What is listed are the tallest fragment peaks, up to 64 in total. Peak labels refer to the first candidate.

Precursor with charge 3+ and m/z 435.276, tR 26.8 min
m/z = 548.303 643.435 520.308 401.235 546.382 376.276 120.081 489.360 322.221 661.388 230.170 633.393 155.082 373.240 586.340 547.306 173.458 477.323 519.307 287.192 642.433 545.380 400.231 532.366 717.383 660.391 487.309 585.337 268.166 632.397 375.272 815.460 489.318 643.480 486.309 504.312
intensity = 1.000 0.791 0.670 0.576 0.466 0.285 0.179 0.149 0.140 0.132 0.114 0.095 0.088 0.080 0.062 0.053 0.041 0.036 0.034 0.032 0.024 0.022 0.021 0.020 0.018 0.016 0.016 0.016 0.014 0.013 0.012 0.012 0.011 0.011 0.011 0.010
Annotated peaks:
120.08,immonium F
155.08,internal PG
230.17,cleaved tag
268.17,internal IPG
287.19,b(1)
322.22,y(4)++
373.24,a(2)
376.28,y(1)
401.24,b(2)
489.36,y(2)
520.31,a(3)
546.38,y(3)
548.30,b(3)
633.39,a(4)
643.44,y(4)
661.39,b(4)
815.46,b(6)
Peptide: (+229.16)-GNFIPGLK(+229.16)
How sure: very high
Modifications: a TMT 6/10/11-plex tag on the N-terminus and a TMT 6/10/11-plex tag on K8 | Molecular formula: C56[13C]8H104N12[15N]2O14 | Explained intensity: 92% | Backbone bonds with an ion: 7 of 7 | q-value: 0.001 | Taxon: Homo sapiens | Residues the ladder does not order: none

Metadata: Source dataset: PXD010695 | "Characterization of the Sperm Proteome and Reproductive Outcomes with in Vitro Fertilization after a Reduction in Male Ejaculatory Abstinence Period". The material is from Homo sapiens. Sperm proteins digested with trypsin; label-free LC-MS/MS proteomics and analysis of lysine modifications (trimethyl, butyryl, propionyl, malonyl). Recorded for this sample: material: sperm from semen; clinical group: normal. The sample was digested using trypsin. Precursors were fragmented using HCD; instrument: Orbitrap Fusion.